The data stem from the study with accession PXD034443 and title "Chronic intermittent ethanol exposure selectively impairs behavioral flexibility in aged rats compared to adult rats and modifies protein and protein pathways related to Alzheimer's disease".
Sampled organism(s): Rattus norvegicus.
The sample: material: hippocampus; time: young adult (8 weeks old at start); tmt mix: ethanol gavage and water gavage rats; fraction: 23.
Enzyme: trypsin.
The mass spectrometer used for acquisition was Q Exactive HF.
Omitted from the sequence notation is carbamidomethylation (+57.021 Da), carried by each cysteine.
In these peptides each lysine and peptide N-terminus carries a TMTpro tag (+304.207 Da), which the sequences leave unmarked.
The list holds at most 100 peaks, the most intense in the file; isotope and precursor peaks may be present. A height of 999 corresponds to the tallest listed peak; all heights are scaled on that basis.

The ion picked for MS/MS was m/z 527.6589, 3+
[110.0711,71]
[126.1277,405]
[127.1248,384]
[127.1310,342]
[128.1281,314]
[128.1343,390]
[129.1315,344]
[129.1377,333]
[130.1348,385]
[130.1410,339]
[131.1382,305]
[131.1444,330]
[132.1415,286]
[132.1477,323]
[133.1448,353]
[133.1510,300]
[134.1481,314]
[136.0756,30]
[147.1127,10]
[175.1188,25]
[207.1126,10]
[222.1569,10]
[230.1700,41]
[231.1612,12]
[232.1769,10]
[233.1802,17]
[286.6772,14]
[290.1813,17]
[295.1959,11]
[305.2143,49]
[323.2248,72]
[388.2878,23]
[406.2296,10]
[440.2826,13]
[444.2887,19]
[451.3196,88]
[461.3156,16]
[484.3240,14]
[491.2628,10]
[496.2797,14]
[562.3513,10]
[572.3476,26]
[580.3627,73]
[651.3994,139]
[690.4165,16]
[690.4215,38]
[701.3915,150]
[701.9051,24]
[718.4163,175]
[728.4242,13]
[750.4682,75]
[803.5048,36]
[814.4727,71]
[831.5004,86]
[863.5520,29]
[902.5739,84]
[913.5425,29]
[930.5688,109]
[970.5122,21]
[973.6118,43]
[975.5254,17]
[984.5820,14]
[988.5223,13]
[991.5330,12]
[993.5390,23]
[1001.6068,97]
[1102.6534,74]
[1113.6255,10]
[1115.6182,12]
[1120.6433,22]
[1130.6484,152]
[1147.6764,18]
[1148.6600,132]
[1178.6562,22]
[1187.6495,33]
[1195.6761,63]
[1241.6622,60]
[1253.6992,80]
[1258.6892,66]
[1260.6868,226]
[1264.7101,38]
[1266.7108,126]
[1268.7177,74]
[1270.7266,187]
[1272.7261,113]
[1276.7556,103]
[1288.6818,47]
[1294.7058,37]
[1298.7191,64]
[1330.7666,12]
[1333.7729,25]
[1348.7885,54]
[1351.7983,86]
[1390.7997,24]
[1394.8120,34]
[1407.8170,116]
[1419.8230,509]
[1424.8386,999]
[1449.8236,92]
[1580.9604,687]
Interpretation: RQEIVAEK (confidence 99%)
Theoretical neutral mass: 1579.9543 Da
Backbone bonds with an ion: 6 of 7
From protein: Coronin (Coro1c, A6J220)
Peak identities: 1580.9604 (precursor); 126.1277 (tag reporter); 128.1343 (tag reporter); 130.1348 (tag reporter); 127.1248 (tag reporter); 133.1448 (tag reporter); 129.1315 (tag reporter); 127.1310 (tag reporter); 130.1410 (tag reporter); 129.1377 (tag reporter); 131.1444 (tag reporter); 132.1477 (tag reporter); 128.1281 (tag reporter); 134.1481 (tag reporter); 131.1382 (tag reporter); 133.1510 (tag reporter); 132.1415 (tag reporter); 718.4163 (b3); 1130.6484 (b7); 701.3915 (b3-NH3); 651.3994 (y3); 930.5688 (b5); 1001.6068 (b6); 451.3196 (y1); 831.5004 (b4); 902.5739 (a5); 750.4682 (y4); 1102.6534 (a7); 580.3627 (y2); 814.4727 (b4-NH3); 305.2143 (intact tag); 973.6118 (a6); 690.4215 (a3); 803.5048 (a4); 863.5520 (y5); 913.5425 (b5-NH3); 572.3476 (b2-NH3); 1120.6433 (y7); 461.3156 (b1); 984.5820 (b6-NH3); 286.6772 (b2-NH3++); 231.1612 (b1++); 562.3513 (y2-H2O); 1113.6255 (b7-NH3)